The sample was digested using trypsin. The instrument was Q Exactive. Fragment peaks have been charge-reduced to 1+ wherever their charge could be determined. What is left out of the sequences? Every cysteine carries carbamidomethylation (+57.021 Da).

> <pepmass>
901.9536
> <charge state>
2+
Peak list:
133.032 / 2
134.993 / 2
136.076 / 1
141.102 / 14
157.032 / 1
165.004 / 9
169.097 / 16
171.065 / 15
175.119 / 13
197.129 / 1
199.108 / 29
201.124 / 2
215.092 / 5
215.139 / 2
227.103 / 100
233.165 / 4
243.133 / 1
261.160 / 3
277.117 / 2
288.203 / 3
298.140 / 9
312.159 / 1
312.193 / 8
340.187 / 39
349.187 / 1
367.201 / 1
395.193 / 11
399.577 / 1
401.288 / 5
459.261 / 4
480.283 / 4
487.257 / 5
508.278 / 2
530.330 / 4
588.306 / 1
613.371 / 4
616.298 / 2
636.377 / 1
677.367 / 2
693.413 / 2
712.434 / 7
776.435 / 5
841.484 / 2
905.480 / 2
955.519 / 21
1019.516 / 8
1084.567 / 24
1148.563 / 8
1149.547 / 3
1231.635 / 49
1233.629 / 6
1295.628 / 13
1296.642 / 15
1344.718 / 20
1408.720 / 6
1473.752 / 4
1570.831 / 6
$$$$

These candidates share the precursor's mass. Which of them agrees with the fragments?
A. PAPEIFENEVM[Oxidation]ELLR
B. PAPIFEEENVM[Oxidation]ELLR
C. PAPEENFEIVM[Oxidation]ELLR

It's A: PAPEIFENEVM[Oxidation]ELLR. Match counts for b and y ions: 14 for A, 9 for B and 9 for C.

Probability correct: 0.99
Fragment assignments: a2 at 141.102; b2 at 169.097; y1 at 175.119; y2 at 288.203; internal APE at 298.140; internal PEI at 340.187; a4 at 367.201; b4 at 395.193; y3 at 401.288; a5 at 480.283; internal PEIF at 487.257; b5 at 508.278; y4 at 530.330; y5-CH4SO at 613.371; internal PEIFE at 616.298; y5 at 677.367; y6-CH4SO at 712.434; y6 at 776.435; y7-CH4SO at 841.484; y7 at 905.480; y8-CH4SO at 955.519; y8 at 1019.516; y9-CH4SO at 1084.567; y9 at 1148.563; y10-CH4SO at 1231.635; y10 at 1295.628; y10 isotope at 1296.642; y11-CH4SO at 1344.718; y11 at 1408.720; y12-CH4SO at 1473.752